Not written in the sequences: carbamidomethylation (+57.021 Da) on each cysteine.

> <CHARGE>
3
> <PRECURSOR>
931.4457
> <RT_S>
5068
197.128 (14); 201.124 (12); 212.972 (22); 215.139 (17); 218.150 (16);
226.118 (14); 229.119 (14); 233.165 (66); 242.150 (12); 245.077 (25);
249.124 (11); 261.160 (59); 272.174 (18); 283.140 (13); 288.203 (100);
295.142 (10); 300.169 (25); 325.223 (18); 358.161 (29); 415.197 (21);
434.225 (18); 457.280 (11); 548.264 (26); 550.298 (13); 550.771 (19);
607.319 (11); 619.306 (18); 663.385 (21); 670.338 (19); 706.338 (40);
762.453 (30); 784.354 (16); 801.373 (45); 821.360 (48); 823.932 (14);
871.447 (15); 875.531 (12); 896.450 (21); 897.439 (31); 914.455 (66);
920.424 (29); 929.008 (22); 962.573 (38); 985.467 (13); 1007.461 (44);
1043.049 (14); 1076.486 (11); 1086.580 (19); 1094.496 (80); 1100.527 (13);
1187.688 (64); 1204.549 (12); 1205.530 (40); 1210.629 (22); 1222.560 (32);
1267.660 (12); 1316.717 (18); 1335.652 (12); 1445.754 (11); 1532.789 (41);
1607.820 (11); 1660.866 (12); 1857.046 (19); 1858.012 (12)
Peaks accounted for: 201.124 = y2-NH3; 218.150 = y2; 229.119 = int(LD); 242.150 = int(IQ); 245.077 = int(DE); 249.124 = b4-NH3(2+); 272.174 = a2; 283.140 = b2-NH3; 300.169 = b2; 358.161 = int(LDE); 415.197 = int(WLD); 434.225 = y4; 548.264 = y5; 550.771 = b9(2+); 607.319 = b10(2+); 619.306 = y6; 706.338 = y7; 784.354 = b7-NH3; 801.373 = b7; 821.360 = y8; 896.450 = b8-H2O; 897.439 = b8-NH3; 914.455 = b8; 920.424 = y9; 1007.461 = y10; 1076.486 = y11-H2O; 1094.496 = y11; 1100.527 = b9; 1204.549 = y12-H2O; 1205.530 = y12-NH3; 1222.560 = y12; 1335.652 = y13
Possible identities:
* QK(carb)VDSAELWLDEIQSSVDSANSEAK (leaning, 70%)
* (carb)-QKVDSAELWLDEIQSSVDSANSEAK (doubtful, 20%)
Precursor neutral mass: 2791.315 Da

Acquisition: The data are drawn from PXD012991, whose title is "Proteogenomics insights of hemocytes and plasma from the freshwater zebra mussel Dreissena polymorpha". The biological source of the sample is Dreissena polymorpha. Proteins were cut into peptides with trypsin. The mass spectrometer was Q Exactive.